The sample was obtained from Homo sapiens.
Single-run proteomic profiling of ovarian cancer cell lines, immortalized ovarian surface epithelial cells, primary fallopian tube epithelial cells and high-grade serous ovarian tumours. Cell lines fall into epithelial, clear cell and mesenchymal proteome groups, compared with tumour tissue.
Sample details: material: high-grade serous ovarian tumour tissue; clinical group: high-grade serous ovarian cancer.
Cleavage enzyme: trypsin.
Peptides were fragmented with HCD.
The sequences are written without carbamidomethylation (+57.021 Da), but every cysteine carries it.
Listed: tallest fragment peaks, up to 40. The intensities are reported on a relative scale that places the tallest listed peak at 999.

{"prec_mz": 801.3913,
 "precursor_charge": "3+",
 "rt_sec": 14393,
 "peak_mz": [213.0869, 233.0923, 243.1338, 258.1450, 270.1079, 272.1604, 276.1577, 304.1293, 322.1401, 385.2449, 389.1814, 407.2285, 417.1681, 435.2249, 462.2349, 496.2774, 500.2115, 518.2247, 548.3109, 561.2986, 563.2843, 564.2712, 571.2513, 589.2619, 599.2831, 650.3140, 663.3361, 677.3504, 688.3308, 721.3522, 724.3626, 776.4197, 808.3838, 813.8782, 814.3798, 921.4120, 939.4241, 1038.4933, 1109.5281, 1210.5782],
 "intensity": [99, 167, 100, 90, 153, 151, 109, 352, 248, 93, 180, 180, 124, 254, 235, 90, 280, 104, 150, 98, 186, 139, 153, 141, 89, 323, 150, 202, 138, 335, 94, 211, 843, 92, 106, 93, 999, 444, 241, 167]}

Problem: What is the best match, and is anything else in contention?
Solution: YSALIEVPDGFTAVMSASTWEK, probability 0.99

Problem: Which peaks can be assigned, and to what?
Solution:
* 276.1577 = y2
* 462.2349 = y3
* 563.2843 = y4
* 650.3140 = y5
* 721.3522 = y6
* 808.3838 = y7
* 939.4241 = y8
* 1038.4933 = y9
* 1109.5281 = y10
* 1210.5782 = y11
* 813.8782 = y15++
* 322.1401 = b3
* 435.2249 = b4
* 548.3109 = b5
* 677.3504 = b6
* 776.4197 = b7
* 258.1450 = y2-H2O
* 921.4120 = y8-H2O
* 233.0923 = b2-H2O
* 304.1293 = b3-H2O
* 407.2285 = a4
* 213.0869 = int(PD)
* 243.1338 = int(IE)
* 270.1079 = int(PDG)
* 272.1604 = int(SAL)
* 385.2449 = int(SALI)
* 518.2247 = int(PDGFT)
* 589.2619 = int(PDGFTA)
* 814.3798 = y15++ iso1